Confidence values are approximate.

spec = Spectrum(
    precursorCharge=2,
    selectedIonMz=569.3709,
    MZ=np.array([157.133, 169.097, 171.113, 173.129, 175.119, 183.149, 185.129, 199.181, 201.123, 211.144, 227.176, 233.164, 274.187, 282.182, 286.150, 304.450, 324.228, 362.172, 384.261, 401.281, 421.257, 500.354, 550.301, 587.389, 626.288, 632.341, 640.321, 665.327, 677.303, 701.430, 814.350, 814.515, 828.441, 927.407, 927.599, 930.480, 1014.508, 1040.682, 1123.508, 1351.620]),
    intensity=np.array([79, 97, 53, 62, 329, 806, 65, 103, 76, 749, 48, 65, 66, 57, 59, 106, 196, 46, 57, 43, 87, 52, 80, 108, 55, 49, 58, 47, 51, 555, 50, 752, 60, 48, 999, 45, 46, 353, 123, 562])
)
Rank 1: PLLLNSVLLR 99%
Modified residues: none | Explained intensity: 70% | Bond coverage: 7 of 9 | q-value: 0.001 | Protein match: Pre-mRNA-splicing factor SYF1 (XAB2, Q9HCS7) | Species: Homo sapiens | Observed mass: 1136.727 Da | Residues the ladder does not order: V7-L9
Annotated peaks: y1 (175.119) | y4 (500.354) | y5 (587.389) | y6 (701.430) | y7 (814.515) | y8 (927.599) | y9 (1040.682) | b2 (211.144) | b3 (324.228) | y3-NH3 (384.261) | a2 (183.149) | internal LL-CO (199.181) | internal LL (227.176)

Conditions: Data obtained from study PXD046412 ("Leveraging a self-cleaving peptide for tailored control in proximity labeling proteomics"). organism=Homo sapiens. Sample details: material: cells; extract: streptavidin pull-down of biotinylated proteins. Cleaved with trypsin. The instrument used was Q Exactive HF. Where isotope peaks gave a fragment's charge, it was converted to its singly charged m/z.